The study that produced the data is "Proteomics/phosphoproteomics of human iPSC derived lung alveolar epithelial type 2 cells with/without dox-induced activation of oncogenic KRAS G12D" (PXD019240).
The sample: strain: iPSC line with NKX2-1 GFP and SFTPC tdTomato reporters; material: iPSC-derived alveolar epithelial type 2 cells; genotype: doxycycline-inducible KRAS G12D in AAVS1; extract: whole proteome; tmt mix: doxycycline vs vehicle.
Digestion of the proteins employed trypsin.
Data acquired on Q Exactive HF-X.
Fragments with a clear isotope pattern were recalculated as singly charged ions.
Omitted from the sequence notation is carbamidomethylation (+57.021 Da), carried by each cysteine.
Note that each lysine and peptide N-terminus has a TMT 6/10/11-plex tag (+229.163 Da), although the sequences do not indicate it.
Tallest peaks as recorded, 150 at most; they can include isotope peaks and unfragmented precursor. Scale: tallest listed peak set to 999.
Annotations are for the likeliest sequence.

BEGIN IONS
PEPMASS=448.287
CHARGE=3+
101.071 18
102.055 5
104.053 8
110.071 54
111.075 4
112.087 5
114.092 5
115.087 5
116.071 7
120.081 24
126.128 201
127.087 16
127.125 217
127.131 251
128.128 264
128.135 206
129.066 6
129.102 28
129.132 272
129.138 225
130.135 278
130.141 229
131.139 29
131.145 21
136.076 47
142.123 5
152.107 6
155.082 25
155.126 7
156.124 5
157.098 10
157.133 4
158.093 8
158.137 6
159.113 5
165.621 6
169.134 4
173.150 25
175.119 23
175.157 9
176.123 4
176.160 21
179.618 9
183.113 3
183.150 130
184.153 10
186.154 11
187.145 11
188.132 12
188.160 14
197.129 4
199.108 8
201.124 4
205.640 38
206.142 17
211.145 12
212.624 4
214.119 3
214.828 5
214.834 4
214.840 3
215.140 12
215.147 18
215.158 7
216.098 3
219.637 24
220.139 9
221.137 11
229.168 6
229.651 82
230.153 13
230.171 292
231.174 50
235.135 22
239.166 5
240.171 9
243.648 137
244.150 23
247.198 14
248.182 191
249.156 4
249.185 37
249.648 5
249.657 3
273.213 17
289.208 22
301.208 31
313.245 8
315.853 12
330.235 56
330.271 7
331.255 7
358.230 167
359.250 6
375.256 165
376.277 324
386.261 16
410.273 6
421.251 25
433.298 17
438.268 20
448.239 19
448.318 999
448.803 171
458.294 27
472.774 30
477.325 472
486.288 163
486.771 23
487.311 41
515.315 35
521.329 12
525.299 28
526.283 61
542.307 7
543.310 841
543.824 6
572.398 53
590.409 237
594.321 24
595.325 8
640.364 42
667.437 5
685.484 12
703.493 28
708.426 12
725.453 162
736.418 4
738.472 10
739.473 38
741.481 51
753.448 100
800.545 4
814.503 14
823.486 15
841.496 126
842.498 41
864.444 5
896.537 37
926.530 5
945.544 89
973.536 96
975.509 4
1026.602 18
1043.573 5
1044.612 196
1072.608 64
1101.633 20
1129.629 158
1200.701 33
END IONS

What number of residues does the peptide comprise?
A total of 8 residues.

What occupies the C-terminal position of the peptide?
Lysine, i.e. K.

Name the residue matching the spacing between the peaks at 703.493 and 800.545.
They sit 97.052 apart, and that matches proline (P) (residue mass 97.053).

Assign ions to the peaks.
376.277: y1 | 477.325: y2 | 239.166: y2(2+) | 590.409: y3 | 703.493: y4 | 800.545: y5 | 358.230: b1 | 486.288: b2 | 543.310: b3 | 640.364: b4 | 753.448: b5 | 359.250: y1-NH3 | 572.398: y3-H2O | 685.484: y4-H2O | 525.299: b3-H2O | 526.283: b3-NH3 | 736.418: b5-NH3 | 330.235: a1 | 458.294: a2 | 515.315: a3 | 725.453: a5 | 127.087: internal GP-CO | 155.082: internal GP | 183.150: internal PI-CO | 187.145: internal LT-CO | 197.129: internal LT-H2O | 211.145: internal PI | 215.140: internal LT | 101.071: Q immonium | 230.171: cleaved tag | 126.128: tag reporter | 127.125: tag reporter | 127.131: tag reporter | 128.128: tag reporter | 128.135: tag reporter | 129.132: tag reporter | 129.138: tag reporter | 130.135: tag reporter | 130.141: tag reporter | 131.139: tag reporter | 131.145: tag reporter | 184.153: internal PI-CO M+1 | 231.174: cleaved tag M+1

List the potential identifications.
QQGPILTK
Est. probability: 99%